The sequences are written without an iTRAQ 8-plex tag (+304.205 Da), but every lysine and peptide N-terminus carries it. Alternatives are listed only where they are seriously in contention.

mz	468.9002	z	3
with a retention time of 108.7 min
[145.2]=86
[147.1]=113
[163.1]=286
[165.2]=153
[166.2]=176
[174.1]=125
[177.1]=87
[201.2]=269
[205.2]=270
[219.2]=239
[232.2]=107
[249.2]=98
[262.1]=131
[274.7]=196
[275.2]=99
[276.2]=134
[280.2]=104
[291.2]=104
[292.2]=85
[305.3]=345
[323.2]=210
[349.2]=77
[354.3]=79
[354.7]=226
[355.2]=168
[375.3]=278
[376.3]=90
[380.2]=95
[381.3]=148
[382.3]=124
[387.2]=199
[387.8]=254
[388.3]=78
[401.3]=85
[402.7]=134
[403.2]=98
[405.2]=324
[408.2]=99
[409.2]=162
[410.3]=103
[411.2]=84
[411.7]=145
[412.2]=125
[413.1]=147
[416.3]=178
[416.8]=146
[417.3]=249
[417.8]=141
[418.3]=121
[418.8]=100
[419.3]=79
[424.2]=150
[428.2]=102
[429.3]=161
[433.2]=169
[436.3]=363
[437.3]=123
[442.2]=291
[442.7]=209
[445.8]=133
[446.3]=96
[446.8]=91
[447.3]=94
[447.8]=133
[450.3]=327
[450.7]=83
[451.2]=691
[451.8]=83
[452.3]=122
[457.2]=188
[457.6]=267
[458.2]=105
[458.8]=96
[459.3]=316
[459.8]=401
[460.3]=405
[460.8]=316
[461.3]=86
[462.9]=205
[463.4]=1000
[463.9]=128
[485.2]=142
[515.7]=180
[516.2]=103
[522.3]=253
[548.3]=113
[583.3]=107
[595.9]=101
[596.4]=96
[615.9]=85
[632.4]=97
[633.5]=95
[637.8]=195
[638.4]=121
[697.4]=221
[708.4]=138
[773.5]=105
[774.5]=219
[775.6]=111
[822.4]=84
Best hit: MFNWM(ox)VTR
ID confidence: high
Other possibilities: n/a
Mods: oxidation on M5 | Elemental formula: C56[13C]7H97N16[15N]O15S2 | Calculated mass: 1403.6997 Da | Error: -14.9 ppm | Backbone bonds with an ion: 7 of 7 | Stretches of unproven order: none
Assigned peaks:
276.2 y2
349.2 b3++
354.7 y5++
375.3 y3
376.3 y3 M+1
411.7 y6++
436.3 b1
437.3 b1 M+1
485.2 y7++
522.3 y4
583.3 b2
615.9 b7++
697.4 b3
708.4 y5
822.4 y6

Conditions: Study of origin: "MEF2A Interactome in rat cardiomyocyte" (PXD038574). Source species: Rattus norvegicus. Sample details: strain: Sprague Dawley; material: primary neonatal cardiomyocytes; treatment: anti-Flag immunoprecipitation; medium: DMEM/F12 with 10% fetal bovine serum; mixed conditions: 3 Flag-MEF2A transfected and 3 non-transfected control IPs. The peptides result from digestion with trypsin. Instrument: Orbitrap Fusion; fragmentation: CID. Fragment tolerance: 0.5 m/z.